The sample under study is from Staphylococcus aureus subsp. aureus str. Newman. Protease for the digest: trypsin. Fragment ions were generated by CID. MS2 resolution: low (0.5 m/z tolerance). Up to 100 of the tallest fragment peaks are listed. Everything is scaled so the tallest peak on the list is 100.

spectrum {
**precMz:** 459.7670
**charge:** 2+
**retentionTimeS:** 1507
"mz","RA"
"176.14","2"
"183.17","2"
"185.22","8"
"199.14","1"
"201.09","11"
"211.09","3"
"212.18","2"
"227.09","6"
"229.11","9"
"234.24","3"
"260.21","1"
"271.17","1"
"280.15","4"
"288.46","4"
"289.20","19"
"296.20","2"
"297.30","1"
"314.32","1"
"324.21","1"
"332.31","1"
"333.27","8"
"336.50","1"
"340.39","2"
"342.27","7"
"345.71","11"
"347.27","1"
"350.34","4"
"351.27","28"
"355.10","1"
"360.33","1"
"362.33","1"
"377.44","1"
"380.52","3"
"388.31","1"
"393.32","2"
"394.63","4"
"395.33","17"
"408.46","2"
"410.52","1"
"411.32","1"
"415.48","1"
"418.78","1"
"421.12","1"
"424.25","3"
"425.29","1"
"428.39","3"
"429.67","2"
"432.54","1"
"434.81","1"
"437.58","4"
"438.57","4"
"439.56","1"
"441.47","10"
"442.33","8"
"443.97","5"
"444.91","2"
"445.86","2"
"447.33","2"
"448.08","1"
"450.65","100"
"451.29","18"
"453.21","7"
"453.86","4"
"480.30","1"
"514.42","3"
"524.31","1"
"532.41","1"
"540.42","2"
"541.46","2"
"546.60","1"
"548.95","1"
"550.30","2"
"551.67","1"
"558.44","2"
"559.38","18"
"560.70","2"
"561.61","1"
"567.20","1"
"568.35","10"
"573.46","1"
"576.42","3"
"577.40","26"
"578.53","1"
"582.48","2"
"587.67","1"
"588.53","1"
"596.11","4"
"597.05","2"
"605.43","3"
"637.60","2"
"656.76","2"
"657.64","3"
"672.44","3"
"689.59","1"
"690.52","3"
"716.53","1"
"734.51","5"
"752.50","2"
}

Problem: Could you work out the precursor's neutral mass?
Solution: 917.519 Da, calculated as (m/z − 1.00728) × 2.

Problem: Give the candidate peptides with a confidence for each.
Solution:
- EVIPER(+10)R(+10) (very high, 99%)

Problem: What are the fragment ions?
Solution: 185.22 -> y1+; 201.09 -> a2+; 211.09 -> b2-H2O+; 229.11 -> b2+; 289.20 -> y4++; 333.27 -> y2-H2O+; 342.27 -> b3+; 345.71 -> y5++; 351.27 -> y2+; 395.33 -> y6++; 450.65 -> p-H2O++; 559.38 -> y4-H2O+; 568.35 -> b5+; 577.40 -> y4+; 578.53 -> y4+ M+1; 672.44 -> y5-H2O+; 690.52 -> y5+; 734.51 -> b6+

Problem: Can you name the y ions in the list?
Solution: y1, y2, y4, y5 and y6.

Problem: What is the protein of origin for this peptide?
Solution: Catalase-like protein (katB, Q9L4S2), residues 48 to 54 (shared; other genes: 9).

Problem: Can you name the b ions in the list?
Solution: b2, b3, b5 and b6.